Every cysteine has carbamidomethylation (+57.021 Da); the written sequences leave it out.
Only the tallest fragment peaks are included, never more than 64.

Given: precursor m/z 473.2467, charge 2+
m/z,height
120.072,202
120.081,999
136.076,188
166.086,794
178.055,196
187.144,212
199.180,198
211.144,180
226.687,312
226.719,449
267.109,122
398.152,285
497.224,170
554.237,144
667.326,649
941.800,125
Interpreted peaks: 120.081 (imm(F)); 166.086 (y1); 667.326 (b6); 398.152 (b3); 497.224 (b4); 554.237 (b5); 267.109 (b2)
Best match: EHMVGIIF
How sure: very strong, 99%
Chemical formula: C44H68N10O11S | Calculated monoisotopic mass: 944.4790 Da | Share of listed intensity explained: 61% | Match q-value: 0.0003 | From protein: E3 ubiquitin-protein ligase MYCBP2 (MYCBP2, O75592) | Measured neutral mass: 944.479 Da

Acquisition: The sample originates from Homo sapiens. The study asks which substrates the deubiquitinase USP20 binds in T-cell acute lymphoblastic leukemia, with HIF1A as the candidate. The protease here was trypsin. Data acquired on Orbitrap Exploris 480. Charge deconvolution was applied to those fragments whose charge was readable.